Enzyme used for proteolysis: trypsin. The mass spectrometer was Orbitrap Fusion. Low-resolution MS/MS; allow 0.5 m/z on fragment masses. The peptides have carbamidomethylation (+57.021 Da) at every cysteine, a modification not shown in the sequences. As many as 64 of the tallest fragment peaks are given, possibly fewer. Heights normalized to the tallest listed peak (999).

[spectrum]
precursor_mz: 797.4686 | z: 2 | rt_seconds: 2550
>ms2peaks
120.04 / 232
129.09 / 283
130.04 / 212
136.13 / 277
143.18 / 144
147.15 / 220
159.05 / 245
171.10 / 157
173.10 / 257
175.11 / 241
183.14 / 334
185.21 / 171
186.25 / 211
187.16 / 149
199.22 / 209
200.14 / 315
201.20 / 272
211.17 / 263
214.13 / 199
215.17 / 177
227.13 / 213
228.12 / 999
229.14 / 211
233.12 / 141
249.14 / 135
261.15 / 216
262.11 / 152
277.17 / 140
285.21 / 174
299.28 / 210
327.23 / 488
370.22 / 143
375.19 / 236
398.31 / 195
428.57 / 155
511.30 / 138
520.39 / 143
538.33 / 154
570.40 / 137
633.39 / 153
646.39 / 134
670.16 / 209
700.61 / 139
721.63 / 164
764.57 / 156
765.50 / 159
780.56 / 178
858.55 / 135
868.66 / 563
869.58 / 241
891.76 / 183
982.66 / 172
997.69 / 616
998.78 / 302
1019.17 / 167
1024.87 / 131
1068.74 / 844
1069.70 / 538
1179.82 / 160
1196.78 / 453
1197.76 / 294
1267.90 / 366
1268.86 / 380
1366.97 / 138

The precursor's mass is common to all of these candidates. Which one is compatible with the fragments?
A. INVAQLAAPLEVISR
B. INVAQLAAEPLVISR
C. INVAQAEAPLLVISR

Candidate C, INVAQAEAPLLVISR. b and y ion matches: 10 for A, 10 for B and 13 for C.

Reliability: almost certain, 99%
Fragment annotation:
228.12 b2
1068.74 y10
997.69 y9
868.66 y8
1069.70 y10 isotope
327.23 b3
1196.78 y11
1267.90 y12
200.14 a2
998.78 y9 isotope
1197.76 y11 isotope
211.17 b2-NH3
869.58 y8 isotope
175.11 y1
375.19 y3
299.28 a3
398.31 b4
780.56 y7-NH3 or b8-NH3
370.22 a4
700.61 y6
1366.97 y13
570.40 y5-NH3